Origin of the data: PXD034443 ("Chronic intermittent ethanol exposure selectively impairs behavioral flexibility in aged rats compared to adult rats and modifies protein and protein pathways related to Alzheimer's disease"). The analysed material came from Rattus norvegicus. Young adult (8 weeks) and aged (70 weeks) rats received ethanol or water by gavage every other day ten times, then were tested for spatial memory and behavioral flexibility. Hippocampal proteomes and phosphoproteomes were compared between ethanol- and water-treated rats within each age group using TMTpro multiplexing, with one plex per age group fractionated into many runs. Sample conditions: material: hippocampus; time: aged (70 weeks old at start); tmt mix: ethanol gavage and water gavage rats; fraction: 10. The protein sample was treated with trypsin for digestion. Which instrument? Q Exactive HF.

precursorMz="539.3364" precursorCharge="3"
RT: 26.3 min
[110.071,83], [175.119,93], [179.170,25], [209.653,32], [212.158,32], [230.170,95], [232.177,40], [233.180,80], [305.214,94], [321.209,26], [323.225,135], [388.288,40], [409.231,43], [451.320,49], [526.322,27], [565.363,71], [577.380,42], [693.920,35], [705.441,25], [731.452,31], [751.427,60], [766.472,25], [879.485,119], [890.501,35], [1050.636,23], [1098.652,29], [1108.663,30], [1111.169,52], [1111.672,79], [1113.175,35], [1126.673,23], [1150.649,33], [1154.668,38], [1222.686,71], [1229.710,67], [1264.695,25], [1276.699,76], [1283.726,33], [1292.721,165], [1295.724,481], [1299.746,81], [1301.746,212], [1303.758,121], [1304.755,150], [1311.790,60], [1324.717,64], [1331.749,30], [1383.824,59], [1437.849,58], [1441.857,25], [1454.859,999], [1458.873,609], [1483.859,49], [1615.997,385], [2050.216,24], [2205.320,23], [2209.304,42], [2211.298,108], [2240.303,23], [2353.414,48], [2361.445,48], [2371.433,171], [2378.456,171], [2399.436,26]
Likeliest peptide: (tmtpro)-K(tmtpro)GAGEGGK(tmtpro) (strong, 90%)
Modifications: a TMTpro tag on the N-terminus, a TMTpro tag on K1 and a TMTpro tag on K8 | Calculated monoisotopic mass: 1614.9875 Da | Precursor mass error: -0.1 ppm | Intensity explained: 13% | Bond coverage: 5 of 7 | Protein's organism: Rattus norvegicus
Fragment matches: 451.32 is y1, 565.36 is y3, 751.43 is y5, 879.49 is y7, 526.32 is b5^2, 1108.66 is b6, 1616.00 is parent, 305.21 is intact tag